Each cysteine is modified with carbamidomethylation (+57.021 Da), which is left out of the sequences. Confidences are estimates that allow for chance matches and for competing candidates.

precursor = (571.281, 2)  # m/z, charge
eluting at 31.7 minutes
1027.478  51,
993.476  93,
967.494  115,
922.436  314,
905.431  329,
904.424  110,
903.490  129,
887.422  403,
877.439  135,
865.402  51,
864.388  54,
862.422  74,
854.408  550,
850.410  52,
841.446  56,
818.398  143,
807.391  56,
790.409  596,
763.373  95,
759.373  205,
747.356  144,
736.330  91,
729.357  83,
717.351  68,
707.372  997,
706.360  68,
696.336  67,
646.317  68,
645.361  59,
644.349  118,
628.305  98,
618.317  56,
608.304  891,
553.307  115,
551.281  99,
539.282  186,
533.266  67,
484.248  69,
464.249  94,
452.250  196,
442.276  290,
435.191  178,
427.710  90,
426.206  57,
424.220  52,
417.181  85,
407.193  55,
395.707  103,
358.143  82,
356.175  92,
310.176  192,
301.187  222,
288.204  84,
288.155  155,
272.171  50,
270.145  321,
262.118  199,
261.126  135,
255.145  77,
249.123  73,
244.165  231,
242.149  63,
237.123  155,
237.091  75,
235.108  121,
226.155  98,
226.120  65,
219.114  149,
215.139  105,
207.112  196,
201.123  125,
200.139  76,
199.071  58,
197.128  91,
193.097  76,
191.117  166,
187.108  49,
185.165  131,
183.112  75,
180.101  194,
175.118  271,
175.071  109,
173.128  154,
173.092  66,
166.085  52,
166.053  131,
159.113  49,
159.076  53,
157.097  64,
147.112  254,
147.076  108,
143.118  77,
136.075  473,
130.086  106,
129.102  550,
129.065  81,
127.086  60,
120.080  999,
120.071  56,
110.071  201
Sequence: SSIM(+15.99)VGSYGPK - 50% or SSLM(+15.99)VGSYGPK - 50%
The sequence fits with Ile and with Leu.
Precursor neutral mass: 1140.547 Da
Interpreted peaks (top candidate): 129.102 y1-18 | 130.086 y1-17 | 136.075 imm(Y) | 147.076 a2 | 147.112 y1 | 175.071 b2 | 226.155 y2-18 | 244.165 y2 | 270.145 b3-18 | 288.155 b3 | 301.187 y3 | 395.707 y8-64(2+) | 407.193 a4 | 417.181 b4-18 | 427.710 y8(2+) | 435.191 b4 | 452.250 y9-64(2+) | 464.249 y4 | 484.248 y9(2+) | 533.266 y5-18 | 539.282 prec-64(2+) | 551.281 y5 | 608.304 y6 | 707.372 y7 | 790.409 y8-64 | 854.408 y8 | 903.490 y9-64 | 967.494 y9

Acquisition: Sample conditions: organism: Dichocoenia stokesii; material: coral nubbin (tissue with skeleton). Proteins were proteolysed with trypsin. Instrument of acquisition: Orbitrap Fusion Lumos.